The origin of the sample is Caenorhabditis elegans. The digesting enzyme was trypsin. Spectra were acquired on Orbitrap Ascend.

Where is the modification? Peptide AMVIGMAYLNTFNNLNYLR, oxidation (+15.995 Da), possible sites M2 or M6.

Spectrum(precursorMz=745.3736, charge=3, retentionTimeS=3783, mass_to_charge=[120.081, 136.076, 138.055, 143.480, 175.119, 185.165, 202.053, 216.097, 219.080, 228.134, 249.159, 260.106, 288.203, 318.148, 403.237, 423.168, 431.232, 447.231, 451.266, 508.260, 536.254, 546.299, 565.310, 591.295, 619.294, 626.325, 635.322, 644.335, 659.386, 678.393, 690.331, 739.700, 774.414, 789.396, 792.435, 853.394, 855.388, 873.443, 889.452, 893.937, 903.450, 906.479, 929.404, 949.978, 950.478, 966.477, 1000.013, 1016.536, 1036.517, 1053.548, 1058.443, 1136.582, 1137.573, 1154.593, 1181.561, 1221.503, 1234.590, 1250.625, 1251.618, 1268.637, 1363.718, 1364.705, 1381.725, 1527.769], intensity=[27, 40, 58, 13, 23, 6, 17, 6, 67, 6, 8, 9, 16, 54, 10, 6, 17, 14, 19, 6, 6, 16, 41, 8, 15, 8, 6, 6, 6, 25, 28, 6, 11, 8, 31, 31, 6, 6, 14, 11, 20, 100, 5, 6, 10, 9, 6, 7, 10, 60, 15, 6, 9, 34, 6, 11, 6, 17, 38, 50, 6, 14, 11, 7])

The ion evidence from b2 at 219.080, b3 at 318.148 and b4 at 431.232 matches a modified M2 and not a modification on M6. Site: M2. Peptide: AM[Oxidation]VIGMAYLNTFNNLNYLR.

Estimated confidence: 99%
Peak identities: 906.479 -> y7; 219.080 -> b2; 1053.548 -> y8; 318.148 -> b3; 1268.637 -> y10; 565.310 -> y4; 136.076 -> imm. Y; 1251.618 -> y10-17; 1154.593 -> y9; 792.435 -> y6; 853.394 -> b8; 690.331 -> b7; 120.081 -> imm. F; 678.393 -> y5; 175.119 -> y1; 451.266 -> y3; 431.232 -> b4; 1250.625 -> y10-18; 288.203 -> y2; 619.294 -> b6; 889.452 -> y7-17; 1364.705 -> y11-17; 893.937 -> y15-17(2+); 1381.725 -> y11; 950.478 -> y16-17(2+); 403.237 -> a4; 1036.517 -> y8-17; 260.106 -> internal-GMA; 1137.573 -> y9-17; 966.477 -> b9; 591.295 -> a6; 789.396 -> b8-64; 1527.769 -> y12-17; 1000.013 -> y17-17(2+); 1181.561 -> b11; 423.168 -> internal-GMAY; 1363.718 -> y11-18; 216.097 -> internal-NT; 949.978 -> y16-18(2+); 228.134 -> internal-LN; 1136.582 -> y9-18; 739.700 -> parent-17(3+)